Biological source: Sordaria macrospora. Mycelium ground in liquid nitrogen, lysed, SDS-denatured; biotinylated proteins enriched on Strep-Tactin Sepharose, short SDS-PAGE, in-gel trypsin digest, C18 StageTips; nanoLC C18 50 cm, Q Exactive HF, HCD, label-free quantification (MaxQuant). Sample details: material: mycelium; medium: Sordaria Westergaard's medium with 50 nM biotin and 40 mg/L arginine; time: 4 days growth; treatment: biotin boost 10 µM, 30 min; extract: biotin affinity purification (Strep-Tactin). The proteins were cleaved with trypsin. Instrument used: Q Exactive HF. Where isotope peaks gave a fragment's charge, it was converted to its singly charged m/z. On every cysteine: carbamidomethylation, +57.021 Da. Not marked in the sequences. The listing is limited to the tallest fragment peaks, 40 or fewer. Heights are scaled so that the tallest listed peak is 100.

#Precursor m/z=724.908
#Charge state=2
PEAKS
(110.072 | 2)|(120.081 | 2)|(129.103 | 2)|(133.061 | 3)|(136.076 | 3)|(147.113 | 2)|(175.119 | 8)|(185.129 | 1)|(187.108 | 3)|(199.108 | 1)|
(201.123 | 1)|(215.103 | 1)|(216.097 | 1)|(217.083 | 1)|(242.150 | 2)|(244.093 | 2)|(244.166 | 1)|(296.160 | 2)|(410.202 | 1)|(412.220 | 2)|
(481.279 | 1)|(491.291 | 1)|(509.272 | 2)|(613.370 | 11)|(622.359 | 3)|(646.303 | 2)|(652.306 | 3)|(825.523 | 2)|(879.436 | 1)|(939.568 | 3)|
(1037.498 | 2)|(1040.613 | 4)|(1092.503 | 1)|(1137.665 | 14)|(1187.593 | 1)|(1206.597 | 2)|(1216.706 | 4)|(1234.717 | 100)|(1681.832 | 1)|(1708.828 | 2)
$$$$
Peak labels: y1 +R at 175.12 | y5 at 613.37 | y7 +VI at 825.52 | y8 +N at 939.57 | y9 +T at 1040.61 | y10 +P at 1137.67 | y11 +P at 1234.72 | b2 +DV at 215.10 | y11-H2O at 1216.71 | a2 at 187.11 | internal PT at 199.11 | internal TN at 216.10 | internal PPT at 296.16 | internal PPTN at 410.20 | internal PTNV at 412.22 | internal PPTNV at 509.27 | internal PPTNVI at 622.36
Putative peptide: DVPPTNVIPIIDR
Certainty: 99%
Formula: C65H109N17O20
Theoretical neutral mass: 1447.8035 Da
Bonds covered: 7 of 12
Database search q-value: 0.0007
Protein: Nitrite reductase [NAD(P)H] (SMACR_03842, A0A8S9A529)
Measured neutral mass: 1447.801 Da